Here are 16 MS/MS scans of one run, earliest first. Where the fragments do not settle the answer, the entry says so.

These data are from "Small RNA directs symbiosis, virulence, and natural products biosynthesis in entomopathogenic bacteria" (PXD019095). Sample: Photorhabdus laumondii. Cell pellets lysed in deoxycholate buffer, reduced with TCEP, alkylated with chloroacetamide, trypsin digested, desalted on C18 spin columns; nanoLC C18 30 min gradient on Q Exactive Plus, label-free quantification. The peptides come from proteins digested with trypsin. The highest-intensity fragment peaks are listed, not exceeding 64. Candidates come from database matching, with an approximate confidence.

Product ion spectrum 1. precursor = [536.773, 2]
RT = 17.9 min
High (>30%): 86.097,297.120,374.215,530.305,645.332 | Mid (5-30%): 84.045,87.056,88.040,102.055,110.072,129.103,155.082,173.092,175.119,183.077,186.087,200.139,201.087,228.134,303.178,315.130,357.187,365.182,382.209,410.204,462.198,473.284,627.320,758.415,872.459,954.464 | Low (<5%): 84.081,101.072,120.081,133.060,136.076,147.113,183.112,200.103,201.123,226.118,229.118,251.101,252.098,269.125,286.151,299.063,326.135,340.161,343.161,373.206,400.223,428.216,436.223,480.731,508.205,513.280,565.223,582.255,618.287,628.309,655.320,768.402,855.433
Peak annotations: none
First choice: unknown

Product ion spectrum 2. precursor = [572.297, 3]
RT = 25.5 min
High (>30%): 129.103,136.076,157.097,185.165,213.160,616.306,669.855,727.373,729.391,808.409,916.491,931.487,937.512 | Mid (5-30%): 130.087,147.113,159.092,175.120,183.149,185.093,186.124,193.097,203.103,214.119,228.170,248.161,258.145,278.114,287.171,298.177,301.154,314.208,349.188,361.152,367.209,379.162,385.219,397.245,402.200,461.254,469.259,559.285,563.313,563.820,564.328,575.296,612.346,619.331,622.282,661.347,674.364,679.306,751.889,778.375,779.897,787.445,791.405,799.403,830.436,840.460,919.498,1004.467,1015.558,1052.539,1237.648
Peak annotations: none
First choice: no confident match
Seems to contain ions of: IVTTLGPATDR (2+), giving y1 175.120, b2 213.160, b3 314.208, y5 559.285, y6 616.306, y7 729.391, y8 830.436, y9 931.487

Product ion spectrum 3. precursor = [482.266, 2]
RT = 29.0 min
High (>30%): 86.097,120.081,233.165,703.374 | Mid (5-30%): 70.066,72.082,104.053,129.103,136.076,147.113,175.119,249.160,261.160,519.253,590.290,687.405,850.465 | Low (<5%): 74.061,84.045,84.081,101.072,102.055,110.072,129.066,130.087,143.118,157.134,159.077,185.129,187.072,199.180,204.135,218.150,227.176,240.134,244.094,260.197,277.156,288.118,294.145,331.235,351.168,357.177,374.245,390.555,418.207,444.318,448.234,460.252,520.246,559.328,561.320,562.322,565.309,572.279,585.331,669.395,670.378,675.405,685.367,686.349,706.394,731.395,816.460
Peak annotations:
- 175.119: y1
- 418.207: y3
- 519.253: y4
- 590.290: y5
- 703.374: y6
- 816.460: y7
- 261.160: b2
- 374.245: b3
- 572.279: y5-H2O
- 685.367: y6-H2O
- 686.349: y6-NH3
- 233.165: a2
- 157.134: internal-LA-CO
- 185.129: internal-LA
- 199.180: internal-IL-CO
- 227.176: internal-IL
- 244.094: internal-NE
- 74.061: immonium T
- 84.045: immonium E-H2O
- 86.097: immonium L/I
- 102.055: immonium E
- 120.081: immonium F
First choice: FILATNER (probable, 90%)
Chemical formula: C43H70N12O13 | Matched intensity: 66% | Species: Photorhabdus laumondii

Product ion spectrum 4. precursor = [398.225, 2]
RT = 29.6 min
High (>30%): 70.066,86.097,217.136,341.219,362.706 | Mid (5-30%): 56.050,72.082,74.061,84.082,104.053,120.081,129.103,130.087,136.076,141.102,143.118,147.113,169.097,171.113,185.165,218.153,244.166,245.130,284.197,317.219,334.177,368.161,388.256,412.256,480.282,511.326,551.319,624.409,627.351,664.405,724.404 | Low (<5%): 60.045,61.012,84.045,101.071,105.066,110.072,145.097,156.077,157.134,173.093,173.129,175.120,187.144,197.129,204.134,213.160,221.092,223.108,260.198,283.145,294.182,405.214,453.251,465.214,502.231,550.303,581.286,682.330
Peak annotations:
- 147.113: y1
- 218.153: y2
- 388.256: y4
- 551.319: y5
- 664.405: y6
- 245.130: b2
- 465.214: b4
- 129.103: y1-H2O
- 130.087: y1-NH3
- 217.136: a2
- 334.177: internal-LYG
- 405.214: internal-YGLA
- 84.082: immonium K-NH3
- 86.097: immonium L/I
- 104.053: immonium M
- 136.076: immonium Y
First choice: MLYGLAK (probable, 95%)
Chemical formula: C37H62N8O9S | Matched intensity: 39% | Species: Photorhabdus laumondii
Another precursor seems to contribute: GLIVAPPK (2+), giving b2 171.113, y2 244.166, b3 284.197, y3 341.219, y4 412.256, y5 511.326, y6 624.409

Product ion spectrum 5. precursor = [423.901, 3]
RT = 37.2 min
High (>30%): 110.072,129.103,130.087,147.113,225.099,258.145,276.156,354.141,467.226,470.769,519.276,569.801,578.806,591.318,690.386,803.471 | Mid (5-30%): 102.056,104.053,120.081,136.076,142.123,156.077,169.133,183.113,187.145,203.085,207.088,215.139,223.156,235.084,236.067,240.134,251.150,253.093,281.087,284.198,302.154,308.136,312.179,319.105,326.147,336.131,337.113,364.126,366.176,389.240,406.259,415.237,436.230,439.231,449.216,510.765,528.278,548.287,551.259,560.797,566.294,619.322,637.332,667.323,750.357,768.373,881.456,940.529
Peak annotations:
- 449.216: b7++
- 240.134: b2-NH3
- 120.081: b2-H2O++
- 104.053: immonium M
- 110.072: immonium H
First choice: QKHAWVM(ox)RVV (possible, 60%) or RVFNHPEIEK at M+1 (unlikely, 10%)
The fragments do not clearly separate these candidates.

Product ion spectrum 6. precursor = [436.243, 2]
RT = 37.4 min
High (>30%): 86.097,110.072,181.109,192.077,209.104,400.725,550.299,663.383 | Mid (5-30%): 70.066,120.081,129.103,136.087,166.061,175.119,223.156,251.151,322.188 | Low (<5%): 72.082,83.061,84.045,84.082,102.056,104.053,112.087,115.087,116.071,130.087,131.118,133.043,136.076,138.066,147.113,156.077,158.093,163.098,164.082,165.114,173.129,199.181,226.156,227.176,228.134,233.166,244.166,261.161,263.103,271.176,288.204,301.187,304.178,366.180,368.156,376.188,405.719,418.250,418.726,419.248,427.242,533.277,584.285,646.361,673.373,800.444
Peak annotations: none
First choice: unknown

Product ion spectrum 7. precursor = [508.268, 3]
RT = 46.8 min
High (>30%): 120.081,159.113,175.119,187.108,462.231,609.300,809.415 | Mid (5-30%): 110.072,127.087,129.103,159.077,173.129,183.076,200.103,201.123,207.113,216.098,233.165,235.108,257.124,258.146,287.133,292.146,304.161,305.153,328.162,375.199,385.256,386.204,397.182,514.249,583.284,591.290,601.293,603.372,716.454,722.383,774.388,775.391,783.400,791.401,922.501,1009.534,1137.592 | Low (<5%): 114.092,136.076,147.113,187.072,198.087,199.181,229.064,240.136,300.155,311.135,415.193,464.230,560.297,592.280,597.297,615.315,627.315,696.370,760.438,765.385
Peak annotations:
- 175.119: y1
- 258.146: y4++
- 187.072: b2
- 627.315: y5-NH3
- 159.077: a2
- 120.081: immonium F
- 136.076: immonium Y
First choice: EGVLGFLYEDPKR (possible, 40%) or SLIEAAFSQLSAER at M+1 (unlikely, 25%)
The fragments do not clearly separate these candidates.

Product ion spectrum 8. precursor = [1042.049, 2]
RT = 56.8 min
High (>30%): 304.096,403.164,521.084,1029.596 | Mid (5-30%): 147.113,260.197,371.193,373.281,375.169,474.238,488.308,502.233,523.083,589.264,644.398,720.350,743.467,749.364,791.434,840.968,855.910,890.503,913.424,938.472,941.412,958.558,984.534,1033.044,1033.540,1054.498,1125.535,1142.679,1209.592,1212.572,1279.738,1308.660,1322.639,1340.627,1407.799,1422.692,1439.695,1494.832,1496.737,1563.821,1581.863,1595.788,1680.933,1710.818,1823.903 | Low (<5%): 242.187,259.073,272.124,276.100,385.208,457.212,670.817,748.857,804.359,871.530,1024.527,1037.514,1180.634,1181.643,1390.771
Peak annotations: none
First choice: unassigned

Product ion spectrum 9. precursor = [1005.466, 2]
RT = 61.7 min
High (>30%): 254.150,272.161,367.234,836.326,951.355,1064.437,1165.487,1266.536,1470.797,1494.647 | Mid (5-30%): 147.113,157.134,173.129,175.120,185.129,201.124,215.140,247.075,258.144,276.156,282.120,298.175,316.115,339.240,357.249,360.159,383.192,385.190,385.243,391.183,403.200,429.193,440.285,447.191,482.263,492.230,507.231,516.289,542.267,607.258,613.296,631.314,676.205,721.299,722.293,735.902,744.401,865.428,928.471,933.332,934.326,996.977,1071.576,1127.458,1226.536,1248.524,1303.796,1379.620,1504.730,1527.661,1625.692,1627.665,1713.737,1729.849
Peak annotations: none
First choice: no reliable match

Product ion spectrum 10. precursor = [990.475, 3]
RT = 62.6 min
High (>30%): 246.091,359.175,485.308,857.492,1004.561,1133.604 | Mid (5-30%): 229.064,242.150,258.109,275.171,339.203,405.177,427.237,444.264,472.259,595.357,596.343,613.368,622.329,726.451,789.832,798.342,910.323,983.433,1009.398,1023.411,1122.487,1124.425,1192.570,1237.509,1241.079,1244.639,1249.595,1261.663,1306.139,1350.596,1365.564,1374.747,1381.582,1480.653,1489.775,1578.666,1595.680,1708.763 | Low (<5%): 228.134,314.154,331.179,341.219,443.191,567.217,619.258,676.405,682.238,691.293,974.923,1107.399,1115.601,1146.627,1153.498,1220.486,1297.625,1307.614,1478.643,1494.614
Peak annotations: none
First choice: unidentified

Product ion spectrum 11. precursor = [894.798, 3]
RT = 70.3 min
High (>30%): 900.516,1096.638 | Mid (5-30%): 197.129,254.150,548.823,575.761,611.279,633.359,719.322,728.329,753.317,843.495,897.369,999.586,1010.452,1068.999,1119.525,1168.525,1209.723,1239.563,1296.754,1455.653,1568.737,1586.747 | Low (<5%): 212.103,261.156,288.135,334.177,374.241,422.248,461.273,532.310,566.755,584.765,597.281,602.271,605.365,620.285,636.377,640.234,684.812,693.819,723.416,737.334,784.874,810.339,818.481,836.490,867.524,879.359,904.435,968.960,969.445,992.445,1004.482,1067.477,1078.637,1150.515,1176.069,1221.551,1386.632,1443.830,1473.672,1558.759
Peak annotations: none
First choice: no reliable match

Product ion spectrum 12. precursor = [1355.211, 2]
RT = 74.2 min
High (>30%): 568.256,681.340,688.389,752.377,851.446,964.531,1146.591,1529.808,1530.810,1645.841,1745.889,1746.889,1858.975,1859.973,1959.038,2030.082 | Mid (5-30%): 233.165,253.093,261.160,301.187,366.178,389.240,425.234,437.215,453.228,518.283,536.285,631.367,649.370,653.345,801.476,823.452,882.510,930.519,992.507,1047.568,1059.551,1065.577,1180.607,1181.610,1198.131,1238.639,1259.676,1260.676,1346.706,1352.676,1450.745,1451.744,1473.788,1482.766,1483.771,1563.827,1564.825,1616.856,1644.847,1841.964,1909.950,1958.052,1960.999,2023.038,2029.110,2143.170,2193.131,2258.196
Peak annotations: none
First choice: unassigned

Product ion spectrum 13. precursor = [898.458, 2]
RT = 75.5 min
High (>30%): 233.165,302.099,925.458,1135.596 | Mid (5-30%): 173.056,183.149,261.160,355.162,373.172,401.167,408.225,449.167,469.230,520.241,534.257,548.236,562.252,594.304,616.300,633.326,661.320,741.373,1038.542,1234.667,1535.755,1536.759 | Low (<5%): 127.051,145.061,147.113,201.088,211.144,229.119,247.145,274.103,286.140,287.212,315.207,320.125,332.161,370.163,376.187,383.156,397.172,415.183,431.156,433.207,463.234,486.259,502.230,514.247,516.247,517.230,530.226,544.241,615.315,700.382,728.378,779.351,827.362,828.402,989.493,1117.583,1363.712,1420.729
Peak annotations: none
First choice: no reliable match
Seems to contain ions of: FLNGEVPLPSFWGGFK (2+), giving y1 147.113, b2 261.160, y4 408.225, y5 594.304, y6 741.373, y7 828.402, y8 925.458, y9 1038.542, y10 1135.596, y11 1234.667, y12 1363.712, y13 1420.729

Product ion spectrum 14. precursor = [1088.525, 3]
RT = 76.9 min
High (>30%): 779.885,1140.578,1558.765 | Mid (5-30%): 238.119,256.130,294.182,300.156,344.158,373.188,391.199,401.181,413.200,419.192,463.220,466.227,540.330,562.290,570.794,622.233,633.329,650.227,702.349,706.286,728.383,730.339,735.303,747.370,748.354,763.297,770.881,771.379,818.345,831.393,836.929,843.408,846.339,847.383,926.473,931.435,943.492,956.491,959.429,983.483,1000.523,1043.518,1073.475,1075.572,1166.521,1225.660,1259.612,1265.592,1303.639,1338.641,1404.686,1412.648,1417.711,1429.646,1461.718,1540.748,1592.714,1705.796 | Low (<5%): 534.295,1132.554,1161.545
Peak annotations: none
First choice: unassigned

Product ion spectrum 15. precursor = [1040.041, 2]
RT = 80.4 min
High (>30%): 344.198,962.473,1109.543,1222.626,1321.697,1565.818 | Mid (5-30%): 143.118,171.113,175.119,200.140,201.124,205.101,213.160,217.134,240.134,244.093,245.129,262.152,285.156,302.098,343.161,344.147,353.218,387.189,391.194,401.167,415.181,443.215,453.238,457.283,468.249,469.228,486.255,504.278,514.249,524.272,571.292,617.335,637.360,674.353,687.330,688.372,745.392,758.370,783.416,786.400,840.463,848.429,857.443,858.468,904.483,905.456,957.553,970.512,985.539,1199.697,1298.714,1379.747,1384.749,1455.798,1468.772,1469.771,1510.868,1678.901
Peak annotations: none
First choice: unassigned
Seems to contain ions of: VANDLPFVLFGGMNVLESR (2+), giving b2 171.113, y1 175.119, y2 262.152, b3 285.156, y3 391.194, y4 504.278, y7 848.429, y8 905.456, y9 962.473, y10 1109.543, y11 1222.626, y12 1321.697, y13 1468.772, y14 1565.818, y15 1678.901

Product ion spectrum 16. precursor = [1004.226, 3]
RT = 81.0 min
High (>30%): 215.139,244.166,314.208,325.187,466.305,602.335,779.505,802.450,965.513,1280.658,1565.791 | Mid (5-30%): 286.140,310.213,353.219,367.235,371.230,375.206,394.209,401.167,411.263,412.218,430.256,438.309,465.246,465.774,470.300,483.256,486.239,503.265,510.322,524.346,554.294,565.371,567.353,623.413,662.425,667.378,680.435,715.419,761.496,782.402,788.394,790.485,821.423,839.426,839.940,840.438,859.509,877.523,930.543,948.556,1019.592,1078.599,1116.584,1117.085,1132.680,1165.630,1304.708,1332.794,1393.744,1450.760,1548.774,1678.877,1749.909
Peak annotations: none
First choice: no peptide assigned